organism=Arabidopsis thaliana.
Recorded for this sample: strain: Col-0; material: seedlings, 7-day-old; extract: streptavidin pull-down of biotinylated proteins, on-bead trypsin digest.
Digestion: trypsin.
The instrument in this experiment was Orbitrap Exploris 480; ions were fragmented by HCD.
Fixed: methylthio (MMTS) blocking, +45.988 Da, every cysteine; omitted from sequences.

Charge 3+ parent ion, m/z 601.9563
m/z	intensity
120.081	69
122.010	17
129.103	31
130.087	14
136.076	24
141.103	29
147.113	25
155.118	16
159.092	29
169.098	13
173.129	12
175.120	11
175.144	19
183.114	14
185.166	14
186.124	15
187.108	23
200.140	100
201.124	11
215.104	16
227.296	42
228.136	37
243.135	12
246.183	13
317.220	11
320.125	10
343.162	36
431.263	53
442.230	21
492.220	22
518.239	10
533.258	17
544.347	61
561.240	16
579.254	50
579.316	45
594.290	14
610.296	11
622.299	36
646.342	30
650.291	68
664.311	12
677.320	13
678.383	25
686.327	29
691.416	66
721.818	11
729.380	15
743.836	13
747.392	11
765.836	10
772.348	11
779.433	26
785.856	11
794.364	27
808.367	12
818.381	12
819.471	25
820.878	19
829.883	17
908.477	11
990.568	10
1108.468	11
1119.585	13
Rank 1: KTDTSITCETVGDFIK 0.99
Modified residues: only the fixed ones | Molecular formula: C76H126N18O28S2 | Monoisotopic mass: 1802.8430 Da | Explained intensity: 23% | Neutral mass: 1802.847 Da | Order taken from the database: K1-S5, G12-I15
Explained peaks: 147.113 is y1 +K, 579.316 is y5, 678.383 is y6 +V, 779.433 is y7 +T, 908.477 is y8 +E, 533.258 is b5, 646.342 is b6 +I, 747.392 is b7 +T, 129.103 is y1-H2O, 130.087 is y1-NH3, 215.104 is b4-NH3++, 729.380 is b7-H2O, 1108.468 is b10-H2O, 320.125 is int(GDF), 120.081 is F immonium